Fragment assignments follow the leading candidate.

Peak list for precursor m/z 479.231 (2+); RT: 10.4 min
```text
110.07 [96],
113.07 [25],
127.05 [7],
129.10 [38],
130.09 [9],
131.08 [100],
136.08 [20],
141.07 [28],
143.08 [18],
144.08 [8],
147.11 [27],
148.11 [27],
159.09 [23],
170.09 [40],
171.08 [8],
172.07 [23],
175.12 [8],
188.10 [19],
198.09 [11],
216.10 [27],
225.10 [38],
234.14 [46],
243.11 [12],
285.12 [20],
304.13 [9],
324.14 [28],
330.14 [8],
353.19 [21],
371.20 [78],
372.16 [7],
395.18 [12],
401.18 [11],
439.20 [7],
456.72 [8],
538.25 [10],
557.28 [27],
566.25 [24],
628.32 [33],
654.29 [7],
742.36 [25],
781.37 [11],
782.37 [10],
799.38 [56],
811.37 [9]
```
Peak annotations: 147.11 y1 +K; 234.14 y2 +S; 371.20 y3 +H; 557.28 y4 +W; 628.32 y5 +A; 742.36 y6 +N; 799.38 y7 +G; 216.10 b2 +(cam)-TG; 330.14 b3 +N; 401.18 b4 +A; 129.10 y1-18; 130.09 y1-17; 353.19 y3-18; 781.37 y7-18; 782.37 y7-17; 198.09 b2-18; 131.08 a1; 188.10 a2; 144.08 internal GN-28; 172.07 internal GN; 225.10 internal HS; 243.11 internal GNA; 324.14 internal WH; 372.16 internal NAW; 395.18 internal AWH; 110.07 Imm-H; 159.09 Imm-W
Call: (cam)-TGNAWHSK
Match confidence: highly likely
Alternatives: none in contention
Modified residues: carbamidomethylation on the N-terminus | Molecular formula: C41H60N14O13 | Backbone bonds with an ion: 7 of 7 | Protein's organism: Homo sapiens | Observed mass: 956.447 Da | Order not fixed by the main ion series: none

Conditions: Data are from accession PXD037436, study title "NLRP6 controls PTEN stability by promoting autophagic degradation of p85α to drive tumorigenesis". The sample is from Homo sapiens. Conditions of this sample: treatment: Flag-p85α plasmid transfection; extract: anti-Flag immunoprecipitation, SDS-PAGE in-gel digest. The peptides come from proteins digested with trypsin. Instrument = Q Exactive; fragmentation = HCD.